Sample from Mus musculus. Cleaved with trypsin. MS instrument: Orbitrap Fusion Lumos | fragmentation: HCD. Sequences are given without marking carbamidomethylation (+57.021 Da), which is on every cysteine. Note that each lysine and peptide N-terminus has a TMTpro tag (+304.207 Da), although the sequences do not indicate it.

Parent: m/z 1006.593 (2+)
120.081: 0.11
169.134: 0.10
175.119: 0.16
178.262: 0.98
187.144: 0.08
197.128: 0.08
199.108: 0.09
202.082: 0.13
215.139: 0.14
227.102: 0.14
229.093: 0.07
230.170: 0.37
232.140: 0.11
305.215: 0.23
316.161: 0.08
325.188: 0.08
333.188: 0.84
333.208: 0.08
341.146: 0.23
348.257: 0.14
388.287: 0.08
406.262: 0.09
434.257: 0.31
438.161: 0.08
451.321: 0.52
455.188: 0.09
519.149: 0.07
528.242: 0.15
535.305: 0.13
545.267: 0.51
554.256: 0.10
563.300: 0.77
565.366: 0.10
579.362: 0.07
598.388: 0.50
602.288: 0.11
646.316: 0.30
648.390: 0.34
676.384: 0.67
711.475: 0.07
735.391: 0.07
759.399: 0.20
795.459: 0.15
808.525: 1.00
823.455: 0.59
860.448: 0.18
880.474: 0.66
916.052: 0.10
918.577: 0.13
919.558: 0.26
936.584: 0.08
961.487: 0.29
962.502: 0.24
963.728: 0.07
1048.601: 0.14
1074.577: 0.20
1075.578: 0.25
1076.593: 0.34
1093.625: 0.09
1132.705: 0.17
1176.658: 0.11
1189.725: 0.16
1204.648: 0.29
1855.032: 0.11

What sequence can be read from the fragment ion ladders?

The precursor's neutral mass is 2011.171 Da, given m/z 1006.593 and charge 2+.

y series, read from the C-terminus, beginning at water plus a proton (19.018):
y1 451.321: +432.303 = K(+304.21)
y2 598.388: +147.067 = F
y3 711.475: +113.087 = L/I
y4 808.525: +97.050 = P
y5 936.584: +128.059 = Q
y7 1132.705: +196.121 = tentatively P + V, order unknown
y8 1189.725: +57.020 = G
From the final y ion to the whole peptide (MH+): 822.45 = a stretch of undetermined residues

b series (read from the N-terminus; start 1.007, a proton):
b1 434.257: +433.250 = E with the terminal +304.21
b2 563.300: +129.043 = E
b3 676.384: +113.084 = L/I
b4 823.455: +147.071 = F
b5 880.474: +57.019 = G
b7 1076.593: +196.119 = tentatively P + V, order unknown
b8 1204.648: +128.055 = Q

Sequence with mass gaps: EELFG[gap 196.119]QPLFK. L stands for leucine or isoleucine, which have the same mass.

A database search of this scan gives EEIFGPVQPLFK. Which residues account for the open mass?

196.119: PV, 196.121 by calculation
Whole peptide: calculated 2011.164 Da, measured 2011.171.

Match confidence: firm
Labelled peaks:
451.32,y1
598.39,y2
711.48,y3
808.53,y4
936.58,y5
1132.71,y7
1189.73,y8
434.26,b1
563.30,b2
676.38,b3
823.46,b4
880.47,b5
1076.59,b7
1204.65,b8
919.56,y5-NH3
406.26,a1
535.31,a2
648.39,a3
795.46,a4
1048.60,a7
1176.66,a8
169.13,internal PV-CO
197.13,internal PV
325.19,internal PVQ
120.08,Imm-F
305.22,whole tag